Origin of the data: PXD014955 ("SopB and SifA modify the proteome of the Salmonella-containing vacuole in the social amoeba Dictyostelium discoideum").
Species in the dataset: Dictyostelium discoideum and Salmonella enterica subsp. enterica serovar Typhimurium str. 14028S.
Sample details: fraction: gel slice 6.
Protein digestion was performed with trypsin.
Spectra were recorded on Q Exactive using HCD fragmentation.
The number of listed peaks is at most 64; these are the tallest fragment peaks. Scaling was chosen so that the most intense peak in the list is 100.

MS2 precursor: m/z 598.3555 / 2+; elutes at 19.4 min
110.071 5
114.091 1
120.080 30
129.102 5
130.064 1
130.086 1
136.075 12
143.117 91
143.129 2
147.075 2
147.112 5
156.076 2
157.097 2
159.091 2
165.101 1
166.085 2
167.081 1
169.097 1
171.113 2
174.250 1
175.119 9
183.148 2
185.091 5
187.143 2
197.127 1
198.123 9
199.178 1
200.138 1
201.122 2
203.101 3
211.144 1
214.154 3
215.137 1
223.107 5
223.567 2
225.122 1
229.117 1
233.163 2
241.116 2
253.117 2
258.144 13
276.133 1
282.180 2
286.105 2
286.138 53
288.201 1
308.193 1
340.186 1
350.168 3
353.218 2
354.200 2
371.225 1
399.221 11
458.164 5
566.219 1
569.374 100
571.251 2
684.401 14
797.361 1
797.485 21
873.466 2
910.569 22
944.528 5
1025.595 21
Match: (cam)-IDILDPALLR (probable)
Elemental formula: C54H94N14O16
Cleavages seen: 7 of 9
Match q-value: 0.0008
Measured neutral mass: 1194.696 Da
Order not fixed by the main ion series: P6-L8
Interpreted peaks: 175.119 y1, 288.201 y2, 569.374 y5, 684.401 y6, 797.485 y7, 910.569 y8, 1025.595 y9, 171.113 b1, 286.138 b2, 399.221 b3, 143.117 a1, 258.144 a2, 371.225 a3, 169.097 PA internal, 201.122 DI-CO internal, 229.117 DI internal, 282.180 PAL internal